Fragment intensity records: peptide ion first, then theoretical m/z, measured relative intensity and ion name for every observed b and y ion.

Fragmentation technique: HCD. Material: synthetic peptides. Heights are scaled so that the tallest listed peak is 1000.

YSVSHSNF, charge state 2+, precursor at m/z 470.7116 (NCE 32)
166.086;510 y1
251.103;440 b2
504.220;420 y4
591.252;540 y5
661.294;60 b6
690.321;450 y6
775.337;80 b7
777.353;1000 y7

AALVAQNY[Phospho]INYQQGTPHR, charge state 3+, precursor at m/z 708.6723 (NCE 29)
143.081;170 b2
175.119;240 y1
256.166;1000 b3
312.178;20 y2
355.234;250 b4
409.231;780 y3
426.271;90 b5
510.278;120 y4
567.300;590 y5
695.358;540 y6
728.822;40 y11^2+
785.844;210 y12^2+
823.417;320 y7
885.391;720 y14^2+
911.402;50 b8
934.926;260 y15^2+
986.480;190 y8
1100.523;370 y9
1138.529;50 b10
1213.607;160 y10

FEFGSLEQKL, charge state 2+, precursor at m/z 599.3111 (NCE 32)
132.102;250 y1
260.197;280 y2
277.118;1000 b2
388.255;160 y3
517.298;160 y4
630.382;90 y5
717.414;180 y6
774.436;480 y7
921.504;950 y8
1050.547;150 y9

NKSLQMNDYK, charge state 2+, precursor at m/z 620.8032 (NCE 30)
147.113;350 y1
243.145;30 b2
310.176;1000 y2
330.177;240 b3
425.203;160 y3
443.261;290 b4
466.219;30 b8^2+
539.246;340 y4
563.782;590 y9^2+
571.320;210 b5
670.286;580 y5
702.360;110 b6
798.345;470 y6
816.403;50 b7
911.429;960 y7
931.430;370 b8
998.461;860 y8
1094.494;70 b9
1126.556;80 y9

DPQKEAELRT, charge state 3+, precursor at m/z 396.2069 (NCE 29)
120.066;38 y1
195.129;25 y3^2+
213.087;89 b2
276.167;228 y2
295.169;25 y5^2+
299.645;25 b5^2+
335.164;25 b6^2+
341.146;25 b3
389.251;1000 y3
423.738;190 y7^2+
469.241;51 b4
487.767;101 y8^2+
518.293;582 y4
536.293;165 y9^2+
589.330;405 y5
598.283;63 b5
669.320;25 b6
718.373;316 y6
846.468;76 y7

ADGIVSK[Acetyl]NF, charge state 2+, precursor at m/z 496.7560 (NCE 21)
166.086;530 y1
187.071;210 b2
244.093;190 b3
280.129;330 y2
357.177;1000 b4
450.235;290 y3
456.245;700 b5
537.267;970 y4
543.277;50 b6
636.335;550 y5
713.383;120 b7
806.441;110 y7
827.426;310 b8

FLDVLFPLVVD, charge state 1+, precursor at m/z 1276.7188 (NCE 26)
233.113;10 y2
261.160;60 b2
332.182;60 y3
376.187;170 b3
475.255;370 b4
542.318;1000 y5
588.339;370 b5
689.387;300 y6
735.408;320 b6
802.471;10 y7
832.460;90 b7
945.544;90 b8
1044.613;100 b9
1143.681;20 b10

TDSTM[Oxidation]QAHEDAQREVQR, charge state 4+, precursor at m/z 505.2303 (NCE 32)
175.119;160 y1
217.082;560 b2
303.178;20 y2
304.114;50 b3
402.246;40 y3
408.228;20 y6^2+
423.209;90 y10^3+
443.746;610 y7^2+
446.888;50 y11^3+
489.575;20 y12^3+
501.260;190 y8^2+
531.289;50 y4
538.586;490 y13^3+
565.781;370 y9^2+
572.269;430 y14^3+
601.280;1000 y15^3+
634.311;860 y10^2+
639.622;410 y16^3+
669.829;720 y11^2+
733.858;550 y12^2+
807.376;210 y13^2+
857.900;30 y14^2+
886.485;20 y7

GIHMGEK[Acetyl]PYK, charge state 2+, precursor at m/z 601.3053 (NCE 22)
147.113;50 y1
308.172;250 b3
407.229;120 y3
439.212;120 b4
446.721;20 b8^2+
516.253;1000 y8^2+
572.795;20 y9^2+
577.334;60 y4
625.276;50 b6
706.377;40 y5
763.398;240 y6
795.382;110 b7
894.439;310 y7
1031.498;40 y8
1055.498;60 b9

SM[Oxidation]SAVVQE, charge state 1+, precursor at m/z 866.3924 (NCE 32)
235.075;506 b2
276.119;346 y2
322.107;333 b3
375.187;185 y3
393.144;1000 b4
492.212;938 b5
591.281;210 b6

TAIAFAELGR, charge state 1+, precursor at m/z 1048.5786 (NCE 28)
173.092;30 b2
175.119;440 y1
232.140;140 y2
286.176;160 b3
345.224;1000 y3
357.213;260 b4
474.267;150 y4
504.282;240 b5
545.304;100 y5
575.319;310 b6
692.373;120 y6
704.361;550 b7
763.410;80 y7
817.445;170 b8
874.467;80 b9
876.494;60 y8
947.531;90 y9